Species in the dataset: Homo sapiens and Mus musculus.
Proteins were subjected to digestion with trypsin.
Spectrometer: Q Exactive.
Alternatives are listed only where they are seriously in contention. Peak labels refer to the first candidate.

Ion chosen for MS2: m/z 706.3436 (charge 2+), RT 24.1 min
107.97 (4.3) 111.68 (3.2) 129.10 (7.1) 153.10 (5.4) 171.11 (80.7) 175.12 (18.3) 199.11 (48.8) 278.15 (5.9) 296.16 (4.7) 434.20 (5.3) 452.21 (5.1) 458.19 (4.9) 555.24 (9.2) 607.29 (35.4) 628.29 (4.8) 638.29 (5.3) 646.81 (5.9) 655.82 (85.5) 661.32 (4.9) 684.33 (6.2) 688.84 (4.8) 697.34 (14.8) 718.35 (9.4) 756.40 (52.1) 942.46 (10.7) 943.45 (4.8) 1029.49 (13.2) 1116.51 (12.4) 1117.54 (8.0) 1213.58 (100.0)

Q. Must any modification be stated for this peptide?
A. None to report.

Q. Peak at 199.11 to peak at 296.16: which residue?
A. Peak-to-peak difference 97.05; matches proline (P), residue mass 97.05.

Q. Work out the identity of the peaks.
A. y1 +R = 175.12; y4 +SGD = 434.20; y7 +PPK = 756.40; y9 +GE = 942.46; y10 +S = 1029.49; y12 +PS = 1213.58; y12 2+ = 607.29; y13 2+ +P = 655.82; b2 +TP = 199.11; b3 +P = 296.16; y13-H2O 2+ = 646.81; b3-H2O = 278.15; b5-H2O = 452.21; a2 = 171.11; precursor-H2O 2+ = 697.34; int(PSSGE) = 458.19; int(PPSSGE) = 555.24

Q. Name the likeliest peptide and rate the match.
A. TPPSSGEPPKSGDR
Match probability: 0.99
Also possible: none

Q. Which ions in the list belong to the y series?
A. y1, y4, y7, y9, y10, y12 and y13.

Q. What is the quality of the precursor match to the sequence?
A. Theoretical m/z 706.3442; mass error -0.9 ppm.